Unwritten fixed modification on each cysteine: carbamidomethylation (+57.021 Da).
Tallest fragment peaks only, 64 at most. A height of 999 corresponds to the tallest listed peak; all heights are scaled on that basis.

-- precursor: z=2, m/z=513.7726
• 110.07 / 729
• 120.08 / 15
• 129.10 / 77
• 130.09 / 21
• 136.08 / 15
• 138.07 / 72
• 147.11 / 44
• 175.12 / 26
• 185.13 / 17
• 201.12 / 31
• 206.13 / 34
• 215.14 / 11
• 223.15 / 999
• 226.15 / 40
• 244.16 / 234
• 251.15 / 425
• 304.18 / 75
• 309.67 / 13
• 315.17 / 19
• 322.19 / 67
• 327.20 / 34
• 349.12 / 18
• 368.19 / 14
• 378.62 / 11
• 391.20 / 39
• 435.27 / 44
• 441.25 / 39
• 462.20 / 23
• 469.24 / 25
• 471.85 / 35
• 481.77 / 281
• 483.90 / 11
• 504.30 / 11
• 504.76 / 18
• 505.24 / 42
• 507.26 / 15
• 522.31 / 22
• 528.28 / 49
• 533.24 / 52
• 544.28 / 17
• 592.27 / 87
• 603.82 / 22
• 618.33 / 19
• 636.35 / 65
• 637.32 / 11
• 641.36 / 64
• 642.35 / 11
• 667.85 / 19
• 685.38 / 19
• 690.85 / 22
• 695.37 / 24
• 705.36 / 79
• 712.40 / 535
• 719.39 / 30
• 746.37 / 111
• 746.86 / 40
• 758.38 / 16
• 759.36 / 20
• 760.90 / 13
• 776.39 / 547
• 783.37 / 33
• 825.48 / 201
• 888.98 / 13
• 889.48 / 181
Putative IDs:
1) HIALSNM(ox)PK (99%)
Modifications: oxidation on M7
Share of listed intensity explained: 87%
Cleavages seen: 8 of 8
Taxon: Homo sapiens
Stretches of unproven order: none
Matched peaks:
• 110.07 / 729 imm. H
• 120.08 / 15 n/a
• 129.10 / 77 y1-H2O
• 130.09 / 21 y1-NH3
• 136.08 / 15 n/a
• 138.07 / 72 n/a
• 147.11 / 44 y1
• 175.12 / 26 n/a
• 185.13 / 17 internal IA
• 201.12 / 31 internal LS
• 206.13 / 34 n/a
• 215.14 / 11 n/a
• 223.15 / 999 a2
• 226.15 / 40 y2-H2O
• 244.16 / 234 y2
• 251.15 / 425 b2
• 304.18 / 75 b3-H2O
• 309.67 / 13 n/a
• 315.17 / 19 n/a
• 322.19 / 67 b3
• 327.20 / 34 y3-CH4SO
• 349.12 / 18 internal SNM(ox)
• 368.19 / 14 n/a
• 378.62 / 11 n/a
• 391.20 / 39 y3
• 435.27 / 44 b4
• 441.25 / 39 n/a
• 462.20 / 23 internal LSNM(ox)
• 469.24 / 25 n/a
• 471.85 / 35 n/a
• 481.77 / 281 precursor-CH4SO²⁺
• 483.90 / 11 n/a
• 504.30 / 11 b5-H2O
• 504.76 / 18 precursor-H2O²⁺
• 505.24 / 42 y4
• 507.26 / 15 n/a
• 522.31 / 22 b5
• 528.28 / 49 y5-CH4SO
• 533.24 / 52 n/a
• 544.28 / 17 n/a
• 592.27 / 87 y5
• 603.82 / 22 n/a
• 618.33 / 19 b6-H2O
• 636.35 / 65 b6
• 637.32 / 11 n/a
• 641.36 / 64 y6-CH4SO
• 642.35 / 11 n/a
• 667.85 / 19 n/a
• 685.38 / 19 n/a
• 690.85 / 22 n/a
• 695.37 / 24 n/a
• 705.36 / 79 y6
• 712.40 / 535 y7-CH4SO
• 719.39 / 30 n/a
• 746.37 / 111 n/a
• 746.86 / 40 n/a
• 758.38 / 16 y7-H2O
• 759.36 / 20 y7-NH3
• 760.90 / 13 n/a
• 776.39 / 547 y7
• 783.37 / 33 b7
• 825.48 / 201 y8-CH4SO
• 888.98 / 13 n/a
• 889.48 / 181 y8

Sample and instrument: The sample is from Homo sapiens. Enzyme used for proteolysis: trypsin. How were the ions fragmented? By HCD.